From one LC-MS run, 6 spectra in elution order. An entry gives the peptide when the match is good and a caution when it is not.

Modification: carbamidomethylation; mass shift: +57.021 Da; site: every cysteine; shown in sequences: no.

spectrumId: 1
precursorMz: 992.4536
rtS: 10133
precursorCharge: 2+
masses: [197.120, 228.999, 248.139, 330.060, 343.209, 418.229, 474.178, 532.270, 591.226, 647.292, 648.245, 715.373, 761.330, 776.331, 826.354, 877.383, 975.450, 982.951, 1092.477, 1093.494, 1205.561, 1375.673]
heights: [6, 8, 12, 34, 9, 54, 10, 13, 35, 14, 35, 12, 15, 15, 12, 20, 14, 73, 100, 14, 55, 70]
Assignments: 418.23 y4; 532.27 y5; 647.29 y6; 776.33 y7; 877.38 y8; 1092.48 y10; 1205.56 y11; 1375.67 y13; 591.23 b5-H2O; 648.25 b6-H2O; 761.33 b7-H2O; 474.18 int. QTED
Ranking:
1) Q[+0.9840]FSNMGLLSQTEDNPSSK - moderate, 70%
2) QFSN[+0.9840]MGLLSQTEDNPSSK - very weak, 15%
3) QFSNMGLLSQTEDNPSSK isolated at M+1 - very weak, 5%

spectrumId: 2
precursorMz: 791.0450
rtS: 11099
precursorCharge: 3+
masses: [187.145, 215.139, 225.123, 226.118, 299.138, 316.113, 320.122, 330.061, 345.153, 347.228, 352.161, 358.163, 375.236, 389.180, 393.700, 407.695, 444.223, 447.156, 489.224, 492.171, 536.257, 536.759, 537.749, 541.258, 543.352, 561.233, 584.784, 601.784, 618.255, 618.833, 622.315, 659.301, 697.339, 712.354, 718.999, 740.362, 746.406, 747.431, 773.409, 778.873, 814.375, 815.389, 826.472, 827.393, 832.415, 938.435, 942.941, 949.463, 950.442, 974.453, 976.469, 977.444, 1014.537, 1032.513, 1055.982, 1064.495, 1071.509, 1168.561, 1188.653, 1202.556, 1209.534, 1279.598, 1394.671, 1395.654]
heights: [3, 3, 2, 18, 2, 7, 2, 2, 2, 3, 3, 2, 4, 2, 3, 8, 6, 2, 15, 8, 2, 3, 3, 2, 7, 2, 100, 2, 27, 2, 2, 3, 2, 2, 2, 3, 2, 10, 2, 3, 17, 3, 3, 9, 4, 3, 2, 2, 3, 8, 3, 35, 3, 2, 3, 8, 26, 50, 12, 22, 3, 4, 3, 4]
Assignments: 375.24 y3; 740.36 y6; 827.39 y7; 974.45 y8; 1071.51 y9; 536.26 y9++; 1168.56 y10; 584.78 y10++; 697.34 y12++; 778.87 y13++; 352.16 b3; 489.22 b4; 618.26 b5; 358.16 b6++; 814.38 b7; 407.70 b7++; 977.44 b8; 537.75 b9++; 1202.56 b10; 601.78 b10++; 1279.60 y11-NH3; 226.12 int. PQ; 389.18 int. YPQ; 536.76 y9++ isotope
Ranking:
1) DVHHEPVYPQPPFSYSDLSR isolated at M+1 - strong, 90%

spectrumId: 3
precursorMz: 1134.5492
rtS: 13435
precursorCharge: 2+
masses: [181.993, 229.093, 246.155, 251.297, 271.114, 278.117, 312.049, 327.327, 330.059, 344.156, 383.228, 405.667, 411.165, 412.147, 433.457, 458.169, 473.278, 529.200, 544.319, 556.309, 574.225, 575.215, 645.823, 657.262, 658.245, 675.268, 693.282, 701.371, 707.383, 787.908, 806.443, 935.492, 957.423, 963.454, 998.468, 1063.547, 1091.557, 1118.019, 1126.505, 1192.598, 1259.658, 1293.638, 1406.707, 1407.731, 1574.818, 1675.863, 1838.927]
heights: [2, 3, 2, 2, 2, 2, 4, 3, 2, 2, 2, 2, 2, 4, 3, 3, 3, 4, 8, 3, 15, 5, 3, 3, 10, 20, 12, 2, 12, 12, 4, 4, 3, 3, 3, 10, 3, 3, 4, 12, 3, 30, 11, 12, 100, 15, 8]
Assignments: 246.16 y2; 473.28 y4; 544.32 y5; 707.38 y6; 806.44 y7; 935.49 y8; 1063.55 y9; 1192.60 y10; 1293.64 y11; 1406.71 y12; 1574.82 y14; 787.91 y14++; 1675.86 y15; 1838.93 y16; 693.28 b7; 411.17 b5-H2O; 412.15 b5-NH3; 574.23 b6-H2O; 575.22 b6-NH3; 675.27 b7-H2O; 957.42 b10-NH3; 229.09 int. GGN; 383.23 int. TPAL
Ranking:
1) EAGGNYTPALTEQEVYAQVAR isolated at M+1 - strong, 90%

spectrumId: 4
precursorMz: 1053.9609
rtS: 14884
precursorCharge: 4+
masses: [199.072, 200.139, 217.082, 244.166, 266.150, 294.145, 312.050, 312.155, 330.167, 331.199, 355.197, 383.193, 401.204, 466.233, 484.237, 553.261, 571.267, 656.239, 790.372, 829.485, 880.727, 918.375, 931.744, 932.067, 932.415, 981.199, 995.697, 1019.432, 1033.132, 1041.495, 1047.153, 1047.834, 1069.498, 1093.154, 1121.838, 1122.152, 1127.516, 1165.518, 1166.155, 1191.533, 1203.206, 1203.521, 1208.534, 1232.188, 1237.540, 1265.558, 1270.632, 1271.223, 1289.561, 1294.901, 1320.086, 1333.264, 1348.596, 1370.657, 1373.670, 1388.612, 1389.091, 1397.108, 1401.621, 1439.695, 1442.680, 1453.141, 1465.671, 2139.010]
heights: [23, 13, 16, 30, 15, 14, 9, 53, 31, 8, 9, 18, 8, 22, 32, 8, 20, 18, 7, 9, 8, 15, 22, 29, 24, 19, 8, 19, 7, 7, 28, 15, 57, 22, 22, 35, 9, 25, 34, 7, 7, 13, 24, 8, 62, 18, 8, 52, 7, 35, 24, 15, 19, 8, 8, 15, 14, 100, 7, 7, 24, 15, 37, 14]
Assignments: 244.17 y2; 331.20 y3; 829.49 y8; 1270.63 y11; 1442.68 y13; 790.37 y14++; 1069.50 y19++; 1191.53 y21++; 1320.09 y23++; 1348.60 y24++; 1397.11 y25++; 931.74 y25+++; 1121.84 y30+++; 1165.52 y31+++; 1208.53 y32+++; 1237.54 y33+++; 1271.22 y34+++; 1294.90 y35+++; 217.08 b2; 330.17 b3; 401.20 b4; 1388.61 y25-NH3++; 199.07 b2-H2O; 312.16 b3-H2O; 383.19 b4-H2O; 484.24 b5-H2O; 571.27 b6-H2O; 918.38 b9-H2O; 1401.62 b13-H2O; 656.24 int. PGPCED
Ranking:
1) ESLATSEMSAFHQPGPCEDPSCLTHGDYYDNLSLASPK isolated at M+1 - moderate, 80%
2) ESLATSEMSAFHQ[+0.9840]PGPCEDPSCLTHGDYYDNLSLASPK - very weak, 5%
The extra dalton could be deamidation or an isotope peak.

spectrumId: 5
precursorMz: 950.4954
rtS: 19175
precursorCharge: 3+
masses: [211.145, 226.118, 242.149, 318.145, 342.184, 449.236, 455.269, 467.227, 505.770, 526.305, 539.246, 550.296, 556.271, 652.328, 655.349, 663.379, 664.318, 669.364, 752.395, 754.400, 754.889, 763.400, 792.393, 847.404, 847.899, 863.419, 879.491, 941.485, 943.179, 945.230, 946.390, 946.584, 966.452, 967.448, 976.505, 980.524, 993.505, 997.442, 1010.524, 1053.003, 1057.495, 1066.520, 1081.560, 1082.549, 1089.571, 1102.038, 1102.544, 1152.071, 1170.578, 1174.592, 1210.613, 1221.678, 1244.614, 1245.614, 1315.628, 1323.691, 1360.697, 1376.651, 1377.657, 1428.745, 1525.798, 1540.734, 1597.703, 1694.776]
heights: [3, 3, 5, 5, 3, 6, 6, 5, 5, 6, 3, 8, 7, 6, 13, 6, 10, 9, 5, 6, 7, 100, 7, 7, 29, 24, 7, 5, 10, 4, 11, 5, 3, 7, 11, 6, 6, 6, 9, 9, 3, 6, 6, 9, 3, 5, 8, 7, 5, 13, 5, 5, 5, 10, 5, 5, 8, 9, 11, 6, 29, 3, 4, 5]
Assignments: 449.24 y5; 664.32 y7; 792.39 y8; 863.42 y9; 976.51 y10; 1089.57 y11; 1428.75 y14; 1525.80 y15; 763.40 y15++; 242.15 b2; 556.27 b5; 669.36 b6; 879.49 b8; 1010.52 b9; 1323.69 b12; 754.40 y15-H2O++; 754.89 y15-NH3++; 1081.56 y21-H2O++; 467.23 b4-H2O; 539.25 b5-NH3; 652.33 b6-NH3; 993.51 b9-NH3; 211.15 int. LP; 226.12 int. PQ; 342.18 int. PLM; 455.27 int. LPLM; 526.31 int. PLMLA; 550.30 int. PPQNL; 655.35 int. PLMLAE; 663.38 int. PPQNLI
Ranking:
1) IQENALPLMLAEPPQNLIAQSQSGTGK isolated at M+1 - strong, 90%

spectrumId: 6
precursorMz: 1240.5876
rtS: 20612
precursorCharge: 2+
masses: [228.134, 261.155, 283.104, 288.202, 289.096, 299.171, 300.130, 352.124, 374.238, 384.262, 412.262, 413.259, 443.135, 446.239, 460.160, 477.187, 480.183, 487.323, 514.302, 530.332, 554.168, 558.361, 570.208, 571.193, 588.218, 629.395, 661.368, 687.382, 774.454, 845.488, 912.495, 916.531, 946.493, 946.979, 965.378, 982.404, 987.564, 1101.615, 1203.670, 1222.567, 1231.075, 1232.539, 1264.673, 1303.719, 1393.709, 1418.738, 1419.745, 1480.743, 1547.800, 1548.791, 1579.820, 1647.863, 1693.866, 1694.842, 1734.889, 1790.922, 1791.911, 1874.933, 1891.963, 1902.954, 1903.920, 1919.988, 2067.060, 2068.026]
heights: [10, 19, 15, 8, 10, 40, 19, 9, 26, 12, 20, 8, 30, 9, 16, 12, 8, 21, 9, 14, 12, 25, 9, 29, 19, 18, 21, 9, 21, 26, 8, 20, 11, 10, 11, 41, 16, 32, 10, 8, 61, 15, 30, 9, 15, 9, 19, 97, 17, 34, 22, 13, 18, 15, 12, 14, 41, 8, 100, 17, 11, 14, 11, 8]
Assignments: 288.20 y2; 530.33 y4; 661.37 y5; 774.45 y6; 845.49 y7; 916.53 y8; 987.56 y9; 1101.62 y10; 1264.67 y11; 1393.71 y12; 1480.74 y13; 1579.82 y14; 1693.87 y15; 1891.96 y17; 946.49 y17++; 300.13 b3; 460.16 b4; 588.22 b5; 384.26 y3-NH3; 1874.93 y17-NH3; 283.10 b3-NH3; 443.14 b4-NH3; 570.21 b5-H2O; 571.19 b5-NH3; 982.40 b9-NH3; 1231.08 precursor-H2O++; 289.10 int. CQ
Ranking:
1) QGNCQPTNVSEYNAAALMELLR isolated at M+1 - strong, 90%

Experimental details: Biological source: Homo sapiens. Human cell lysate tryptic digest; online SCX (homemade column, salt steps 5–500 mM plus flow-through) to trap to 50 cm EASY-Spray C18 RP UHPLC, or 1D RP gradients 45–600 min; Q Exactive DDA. Experimental condition: material: cell lysate tryptic digest; method: 1D RP UHPLC-MS/MS, 480 min gradient. Cleavage enzyme: trypsin. Fragmentation was carried out by HCD.